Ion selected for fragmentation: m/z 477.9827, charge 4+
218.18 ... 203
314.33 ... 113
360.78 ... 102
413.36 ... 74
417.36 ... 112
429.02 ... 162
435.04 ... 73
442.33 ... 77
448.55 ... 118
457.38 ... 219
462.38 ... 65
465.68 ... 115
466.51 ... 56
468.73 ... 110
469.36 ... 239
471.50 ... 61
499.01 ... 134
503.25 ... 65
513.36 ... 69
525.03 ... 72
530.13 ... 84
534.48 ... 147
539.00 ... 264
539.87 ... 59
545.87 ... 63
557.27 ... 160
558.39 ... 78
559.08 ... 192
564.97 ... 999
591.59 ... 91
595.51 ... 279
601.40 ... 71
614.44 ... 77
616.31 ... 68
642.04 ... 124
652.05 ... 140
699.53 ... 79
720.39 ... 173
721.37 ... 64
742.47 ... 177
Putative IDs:
#1 FKHVDTNAYLYSHDAK 99%
Error: -7.8 ppm
Bonds covered: 10 of 15
From protein: MIR domain-containing protein (CHLRE_13g571750v5, A8HSJ6)
Residues: 159-174
Protein's organism: Chlamydomonas reinhardtii
Fragment ions:
218.18,y2
557.27,y5
720.39,y6
360.78,y6^2+
417.36,y7^2+
499.01,y8^2+
534.48,y9^2+
591.59,y10^2+
642.04,y11^2+
699.53,y12^2+
413.36,b3
314.33,b5^2+
457.38,b8^2+
539.00,b9^2+
595.51,b10^2+
564.97,b14^3+
558.39,y5 13C
721.37,y6 13C

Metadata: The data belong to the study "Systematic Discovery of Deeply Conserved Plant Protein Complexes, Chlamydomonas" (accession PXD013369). Sample origin: Chlamydomonas reinhardtii. The sample: run type: fraction series; strain: UTEX 2337 (cell wall-less); material: whole cells; extract: nuclear extract (CelLytic PN kit); method: size exclusion fractionation (BioSep-SEC-s4000), Orbitrap Fusion; fraction: 34. The sample was digested using trypsin. Low-resolution MS/MS; allow 0.5 m/z on fragment masses.